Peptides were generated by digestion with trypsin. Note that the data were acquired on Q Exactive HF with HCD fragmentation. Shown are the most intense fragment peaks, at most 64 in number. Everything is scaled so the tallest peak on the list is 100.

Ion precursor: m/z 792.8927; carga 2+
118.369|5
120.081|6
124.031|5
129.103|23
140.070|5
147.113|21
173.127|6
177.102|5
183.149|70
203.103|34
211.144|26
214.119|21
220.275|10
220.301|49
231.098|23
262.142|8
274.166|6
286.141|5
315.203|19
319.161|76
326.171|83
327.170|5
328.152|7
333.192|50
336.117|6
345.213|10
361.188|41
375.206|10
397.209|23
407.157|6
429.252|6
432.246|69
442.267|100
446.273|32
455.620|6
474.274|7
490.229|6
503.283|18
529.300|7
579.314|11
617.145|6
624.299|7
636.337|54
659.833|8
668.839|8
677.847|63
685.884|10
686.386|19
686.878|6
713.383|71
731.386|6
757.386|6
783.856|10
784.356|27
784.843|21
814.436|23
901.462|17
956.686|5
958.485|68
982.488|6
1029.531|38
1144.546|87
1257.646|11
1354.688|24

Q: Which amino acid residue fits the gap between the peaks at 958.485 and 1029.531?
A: Gap 71.046: alanine (A), residue mass 71.037.

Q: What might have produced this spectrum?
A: TEPLDAGSTPSSPPTK
Match confidence: 99%

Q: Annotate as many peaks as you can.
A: 129.103 = y1-H2O, 147.113 = y1, 203.103 = a2, 231.098 = b2, 286.141 = internal-STP, 326.171 = internal-PLD, 328.152 = b3, 345.213 = y3, 397.209 = internal-PLDA, 442.267 = y4, 529.300 = y5, 668.839 = y14-H2O^2, 677.847 = y14^2, 713.383 = y7, 814.436 = y8, 901.462 = y9, 958.485 = y10, 1029.531 = y11, 1144.546 = y12, 1257.646 = y13, 1354.688 = y14

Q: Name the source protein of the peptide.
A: AFG3 like matrix AAA peptidase subunit 2, isoform A (Afg3l2, Q8T4G5), residues 804 to 819.

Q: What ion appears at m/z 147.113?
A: m/z 147.113 is due to y1, that is, the last residue (K), charge 1+.